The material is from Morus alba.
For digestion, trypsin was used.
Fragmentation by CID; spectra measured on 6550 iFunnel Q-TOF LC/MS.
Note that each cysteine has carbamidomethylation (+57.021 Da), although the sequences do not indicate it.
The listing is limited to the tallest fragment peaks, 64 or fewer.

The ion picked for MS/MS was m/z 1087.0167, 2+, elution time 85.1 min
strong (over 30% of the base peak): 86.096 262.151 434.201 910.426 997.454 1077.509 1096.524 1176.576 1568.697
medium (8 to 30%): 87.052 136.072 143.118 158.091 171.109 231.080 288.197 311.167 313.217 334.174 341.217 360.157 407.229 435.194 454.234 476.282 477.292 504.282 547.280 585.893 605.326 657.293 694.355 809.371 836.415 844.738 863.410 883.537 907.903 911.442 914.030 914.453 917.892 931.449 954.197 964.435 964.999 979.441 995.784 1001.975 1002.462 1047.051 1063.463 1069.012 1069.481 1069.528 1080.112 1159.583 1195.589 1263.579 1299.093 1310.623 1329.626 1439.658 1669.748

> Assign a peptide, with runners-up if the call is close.
* GILGYTEEDVVSTDFIGDSR 0.99

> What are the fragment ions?
262.151  y2 +SR
434.201  y4 +GD
547.280  y5 +I
694.355  y6 +F
809.371  y7 +D
910.426  y8 +T
997.454  y9 +S
1096.524  y10 +V
1195.589  y11 +V
1310.623  y12 +D
1439.658  y13 +E
1568.697  y14 +E
1669.748  y15 +T
1001.975  y18^2+ +LGY
341.217  b4
504.282  b5 +Y
605.326  b6 +T
863.410  b8 +EE
1077.509  b10 +DV
1176.576  b11 +V
158.091  y1-17
360.157  y3-17
979.441  y9-18
907.903  y16-18^2+
143.118  a2
476.282  a5
334.174  int(LGY)
86.096  immonium L/I

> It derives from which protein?
glyceraldehyde-3-phosphate dehydrogenase (phosphorylating) (g3pdh, A0A1S6PVK8), residues 102 to 121.

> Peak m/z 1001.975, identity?
The identity of the m/z 1001.975 peak is y18^2+: the last 18 residues (LGYTEEDVVSTDFIGDSR), charge 2+.

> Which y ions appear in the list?
y2, y4, y5, y6, y7, y8, y9, y10, y11, y12, y13, y14, y15 and y18.